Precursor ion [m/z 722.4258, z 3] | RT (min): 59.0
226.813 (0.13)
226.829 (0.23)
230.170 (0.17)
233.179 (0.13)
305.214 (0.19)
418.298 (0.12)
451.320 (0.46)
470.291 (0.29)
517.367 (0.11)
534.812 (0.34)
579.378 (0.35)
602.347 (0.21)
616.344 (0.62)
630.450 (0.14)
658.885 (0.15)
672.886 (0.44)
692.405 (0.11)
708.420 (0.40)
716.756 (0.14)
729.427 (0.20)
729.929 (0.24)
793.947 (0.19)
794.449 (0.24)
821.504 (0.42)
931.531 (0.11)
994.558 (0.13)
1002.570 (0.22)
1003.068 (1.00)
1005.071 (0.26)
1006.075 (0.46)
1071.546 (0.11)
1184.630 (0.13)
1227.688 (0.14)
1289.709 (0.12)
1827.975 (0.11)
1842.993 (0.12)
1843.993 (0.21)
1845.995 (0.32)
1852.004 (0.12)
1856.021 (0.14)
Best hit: [+304.2071]-SK[+304.2071]DEYILEQK[+304.2071] (99%)
Molecular formula: C79[13C]21H164N16[15N]6O29 | Precursor mass error: -0.3 ppm | Matched intensity: 46% | Backbone bonds with an ion: 7 of 9 | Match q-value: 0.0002 | Source protein: Uncharacterized protein (Bd0739, Q6MPV1) | Protein positions: 380-389 | Taxon: Bdellovibrio bacteriovorus
Annotated peaks:
226.813 (0.13) unassigned
226.829 (0.23) unassigned
230.170 (0.17) unassigned
233.179 (0.13) unassigned
305.214 (0.19) intact tag
418.298 (0.12) unassigned
451.320 (0.46) y1
470.291 (0.29) b3++
517.367 (0.11) unassigned
534.812 (0.34) b4++
579.378 (0.35) y2
602.347 (0.21) unassigned
616.344 (0.62) b5++
630.450 (0.14) unassigned
658.885 (0.15) unassigned
672.886 (0.44) b6++
692.405 (0.11) unassigned
708.420 (0.40) y3
716.756 (0.14) parent-NH3+++
729.427 (0.20) b7++
729.929 (0.24) b7++ isotope
793.947 (0.19) b8++
794.449 (0.24) b8++ isotope
821.504 (0.42) y4
931.531 (0.11) unassigned
994.558 (0.13) unassigned
1002.570 (0.22) unassigned
1003.068 (1.00) unassigned
1005.071 (0.26) unassigned
1006.075 (0.46) unassigned
1071.546 (0.11) unassigned
1184.630 (0.13) unassigned
1227.688 (0.14) unassigned
1289.709 (0.12) unassigned
1827.975 (0.11) unassigned
1842.993 (0.12) unassigned
1843.993 (0.21) unassigned
1845.995 (0.32) unassigned
1852.004 (0.12) unassigned
1856.021 (0.14) unassigned

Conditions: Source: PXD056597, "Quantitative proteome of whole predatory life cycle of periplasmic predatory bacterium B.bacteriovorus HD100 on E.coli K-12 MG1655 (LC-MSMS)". The sample under study is from Bdellovibrio bacteriovorus HD100. The sample: strain: HD100 and K-12 MG1655; material: cell pellet; genotype: wild type; medium: Ca/HEPES buffer. Digestion: trypsin. MS/MS acquired on Orbitrap Fusion Lumos.